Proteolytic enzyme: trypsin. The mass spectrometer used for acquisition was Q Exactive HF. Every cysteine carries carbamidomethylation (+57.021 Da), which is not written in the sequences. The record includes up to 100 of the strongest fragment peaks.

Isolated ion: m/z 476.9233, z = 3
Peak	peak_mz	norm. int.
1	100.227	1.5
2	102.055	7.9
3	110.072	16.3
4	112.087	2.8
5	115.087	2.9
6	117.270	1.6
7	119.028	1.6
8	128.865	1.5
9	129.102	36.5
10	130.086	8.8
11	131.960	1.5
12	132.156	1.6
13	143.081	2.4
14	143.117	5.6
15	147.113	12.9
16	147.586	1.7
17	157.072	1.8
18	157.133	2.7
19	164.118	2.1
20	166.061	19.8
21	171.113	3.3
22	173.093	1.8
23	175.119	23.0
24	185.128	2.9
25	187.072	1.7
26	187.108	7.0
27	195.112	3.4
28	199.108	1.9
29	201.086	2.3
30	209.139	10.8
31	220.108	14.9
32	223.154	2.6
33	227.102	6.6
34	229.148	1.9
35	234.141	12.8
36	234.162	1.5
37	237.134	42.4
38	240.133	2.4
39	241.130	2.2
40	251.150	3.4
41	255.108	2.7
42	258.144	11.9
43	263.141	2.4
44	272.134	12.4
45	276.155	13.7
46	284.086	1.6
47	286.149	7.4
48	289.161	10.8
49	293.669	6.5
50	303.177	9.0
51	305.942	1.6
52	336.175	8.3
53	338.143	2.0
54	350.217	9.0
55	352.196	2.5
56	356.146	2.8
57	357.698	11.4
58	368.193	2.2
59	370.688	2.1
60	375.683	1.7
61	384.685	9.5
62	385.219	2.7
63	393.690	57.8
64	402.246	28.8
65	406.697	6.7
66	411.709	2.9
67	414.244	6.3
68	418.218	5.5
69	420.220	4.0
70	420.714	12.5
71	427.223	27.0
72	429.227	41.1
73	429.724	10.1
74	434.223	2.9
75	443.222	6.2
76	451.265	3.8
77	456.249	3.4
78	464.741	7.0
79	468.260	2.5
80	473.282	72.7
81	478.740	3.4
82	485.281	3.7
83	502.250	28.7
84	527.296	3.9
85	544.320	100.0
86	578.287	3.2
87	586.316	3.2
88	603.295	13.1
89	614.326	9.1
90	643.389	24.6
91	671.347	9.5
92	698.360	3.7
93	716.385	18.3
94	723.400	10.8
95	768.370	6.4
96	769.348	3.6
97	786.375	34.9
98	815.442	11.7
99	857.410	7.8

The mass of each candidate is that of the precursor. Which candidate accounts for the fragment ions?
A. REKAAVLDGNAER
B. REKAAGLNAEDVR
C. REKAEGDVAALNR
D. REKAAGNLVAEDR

C, sequence REKAEGDVAALNR. Ion types: b and y; matched: 4 for A, 7 for B, 17 for C and 4 for D.

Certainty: 99%
What each peak is: E immonium at 102.06 | R-NH3 immonium at 112.09 | internal AA-CO at 115.09 | internal AA at 143.08 | internal VA-CO at 143.12 | internal AL-CO at 157.13 | internal VA at 171.11 | internal AE-CO at 173.09 | y1 at 175.12 | internal AL at 185.13 | internal EG at 187.07 | internal AE at 201.09 | b4-H2O^2 at 234.14 | internal EK-H2O at 240.13 | internal EK at 258.14 | y2-NH3 at 272.13 | b2 at 286.15 | y2 at 289.16 | b6^2 at 336.18 | b7-H2O^2 at 384.69 | y3-NH3 at 385.22 | b7^2 at 393.69 | y3 at 402.25 | b3 at 414.24 | b8-H2O^2 at 434.22 | b8^2 at 443.22 | y4-NH3 at 456.25 | b4-NH3 at 468.26 | y4 at 473.28 | b9^2 at 478.74 | b4 at 485.28 | y5-NH3 at 527.30 | y5 at 544.32 | b5 at 614.33 | y6 at 643.39 | b6 at 671.35 | b7-H2O at 768.37 | b7-NH3 at 769.35 | b7 at 786.38 | y8 at 815.44